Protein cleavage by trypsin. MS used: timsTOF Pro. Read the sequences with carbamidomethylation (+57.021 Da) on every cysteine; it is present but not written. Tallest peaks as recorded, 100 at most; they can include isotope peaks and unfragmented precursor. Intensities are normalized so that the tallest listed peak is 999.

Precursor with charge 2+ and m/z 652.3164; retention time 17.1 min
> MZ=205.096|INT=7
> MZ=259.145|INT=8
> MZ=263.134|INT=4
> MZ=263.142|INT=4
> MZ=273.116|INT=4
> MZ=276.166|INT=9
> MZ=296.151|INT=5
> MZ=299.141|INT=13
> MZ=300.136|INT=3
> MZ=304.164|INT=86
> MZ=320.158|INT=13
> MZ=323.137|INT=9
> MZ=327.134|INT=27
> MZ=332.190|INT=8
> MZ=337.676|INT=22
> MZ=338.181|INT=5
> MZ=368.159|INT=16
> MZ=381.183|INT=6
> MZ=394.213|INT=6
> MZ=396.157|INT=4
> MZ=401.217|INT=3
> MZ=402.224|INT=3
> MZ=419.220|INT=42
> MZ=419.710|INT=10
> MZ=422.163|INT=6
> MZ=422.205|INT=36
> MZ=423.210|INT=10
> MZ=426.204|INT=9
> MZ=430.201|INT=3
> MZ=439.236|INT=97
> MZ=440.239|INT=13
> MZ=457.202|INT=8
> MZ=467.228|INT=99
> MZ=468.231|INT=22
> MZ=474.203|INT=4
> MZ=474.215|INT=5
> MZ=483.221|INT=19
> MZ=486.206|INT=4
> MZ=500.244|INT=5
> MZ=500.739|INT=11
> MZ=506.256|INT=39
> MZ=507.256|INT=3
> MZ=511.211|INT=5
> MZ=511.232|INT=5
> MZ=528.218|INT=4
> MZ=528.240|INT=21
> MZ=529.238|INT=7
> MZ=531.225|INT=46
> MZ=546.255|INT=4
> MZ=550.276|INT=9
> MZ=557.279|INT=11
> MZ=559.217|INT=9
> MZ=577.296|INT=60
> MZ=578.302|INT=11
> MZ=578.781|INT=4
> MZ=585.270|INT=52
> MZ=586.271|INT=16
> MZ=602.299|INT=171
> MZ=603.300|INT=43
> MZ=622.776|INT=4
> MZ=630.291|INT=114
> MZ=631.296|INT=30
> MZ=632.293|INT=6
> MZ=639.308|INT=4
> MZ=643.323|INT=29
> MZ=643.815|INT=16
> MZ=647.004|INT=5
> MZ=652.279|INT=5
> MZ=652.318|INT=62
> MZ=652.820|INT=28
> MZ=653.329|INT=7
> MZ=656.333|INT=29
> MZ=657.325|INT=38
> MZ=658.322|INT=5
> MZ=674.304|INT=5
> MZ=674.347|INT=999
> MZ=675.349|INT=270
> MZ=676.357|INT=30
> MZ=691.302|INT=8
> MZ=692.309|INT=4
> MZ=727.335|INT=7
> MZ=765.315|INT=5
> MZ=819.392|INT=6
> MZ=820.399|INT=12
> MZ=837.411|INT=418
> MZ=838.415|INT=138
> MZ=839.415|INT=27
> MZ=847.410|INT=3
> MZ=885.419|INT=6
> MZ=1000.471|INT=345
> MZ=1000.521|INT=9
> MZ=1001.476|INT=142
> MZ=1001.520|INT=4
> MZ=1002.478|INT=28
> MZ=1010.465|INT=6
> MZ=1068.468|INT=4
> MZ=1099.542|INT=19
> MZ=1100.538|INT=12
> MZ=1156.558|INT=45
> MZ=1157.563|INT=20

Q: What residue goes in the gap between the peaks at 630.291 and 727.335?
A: The difference is 97.044, which corresponds to proline (P), residue mass 97.053.

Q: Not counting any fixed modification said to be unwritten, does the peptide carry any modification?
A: No, none.

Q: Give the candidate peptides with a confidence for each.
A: FGVYYPASSNAK
Estimated confidence: confident, 99%

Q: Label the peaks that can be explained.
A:
b2	205.096
a3	276.166
YY-CO internal	299.141
b3	304.164
GVY internal	320.158
YY internal	327.134
y3	332.190
y7^2	337.676
y7^2+i	338.181
y4-H2O	401.217
y4	419.220
VYY internal	426.204
a4	439.236
a4+i	440.239
PASSN internal	457.202
b4	467.228
b4+i	468.231
GVYY internal	483.221
y9^2	500.739
y5	506.256
y5+i	507.256
PASSNA internal	528.240
PASSNA internal+i	529.238
y10^2	550.276
y6	577.296
y6+i	578.302
y11^2	578.781
a5	602.299
a5+i	603.300
b5	630.291
b5+i	631.296
b5+2i	632.293
parent^2	652.318
parent^2+i	652.820
y7-H2O	656.333
y7-NH3	657.325
y7-NH3+i	658.322
y7	674.347
y7+i	675.349
y7+2i	676.357
b6	727.335
y8-H2O	819.392
y8	837.411
y8+i	838.415
y8+2i	839.415
b8	885.419
y9	1000.471
y9+i	1001.476
y9+2i	1002.478
b10-H2O	1068.468
y10	1099.542
y10+i	1100.538
y11	1156.558
y11+i	1157.563